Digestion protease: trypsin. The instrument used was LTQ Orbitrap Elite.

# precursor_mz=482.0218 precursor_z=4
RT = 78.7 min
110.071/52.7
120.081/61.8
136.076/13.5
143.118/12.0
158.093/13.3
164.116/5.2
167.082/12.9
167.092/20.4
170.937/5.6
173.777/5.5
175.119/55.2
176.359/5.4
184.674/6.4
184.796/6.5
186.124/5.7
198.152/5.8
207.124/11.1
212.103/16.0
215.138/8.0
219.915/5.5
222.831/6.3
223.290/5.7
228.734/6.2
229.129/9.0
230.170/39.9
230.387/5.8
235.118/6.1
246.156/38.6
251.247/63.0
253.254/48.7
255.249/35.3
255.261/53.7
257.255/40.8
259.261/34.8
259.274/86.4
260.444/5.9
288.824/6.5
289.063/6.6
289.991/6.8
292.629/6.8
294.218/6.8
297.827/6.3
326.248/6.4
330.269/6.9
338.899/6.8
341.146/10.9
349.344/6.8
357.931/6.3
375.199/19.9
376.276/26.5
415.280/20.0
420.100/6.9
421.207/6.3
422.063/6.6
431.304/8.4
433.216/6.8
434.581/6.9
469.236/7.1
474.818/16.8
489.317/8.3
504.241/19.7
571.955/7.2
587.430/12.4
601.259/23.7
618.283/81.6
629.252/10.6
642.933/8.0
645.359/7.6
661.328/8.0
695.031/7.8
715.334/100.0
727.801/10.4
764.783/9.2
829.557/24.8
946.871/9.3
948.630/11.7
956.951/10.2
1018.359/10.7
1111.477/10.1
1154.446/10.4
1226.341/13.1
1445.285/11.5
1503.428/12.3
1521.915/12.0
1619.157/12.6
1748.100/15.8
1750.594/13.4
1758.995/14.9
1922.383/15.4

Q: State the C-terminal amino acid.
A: R, arginine.

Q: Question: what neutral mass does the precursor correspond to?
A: Result 1924.058 Da; calc: (m/z − 1.00728) × 4.

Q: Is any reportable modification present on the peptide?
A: Yes. To report: a TMT 6/10/11-plex tag on the N-terminus and a TMT 6/10/11-plex tag on K1.

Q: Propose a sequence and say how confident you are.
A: [TMT6plex]-K[TMT6plex]IEFPHPNEEAR (99%)

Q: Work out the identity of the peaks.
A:
- imm. H, 110.07
- imm. F, 120.08
- y1-NH3, 158.09
- y1, 175.12
- y2-NH3, 229.13
- intact tag, 230.17
- y2, 246.16
- b1++, 294.22
- int PNE, 341.15
- y3, 375.20
- b3++, 415.28
- y4, 504.24
- b1, 587.43
- y5-NH3, 601.26
- y5, 618.28
- y6, 715.33
- b3, 829.56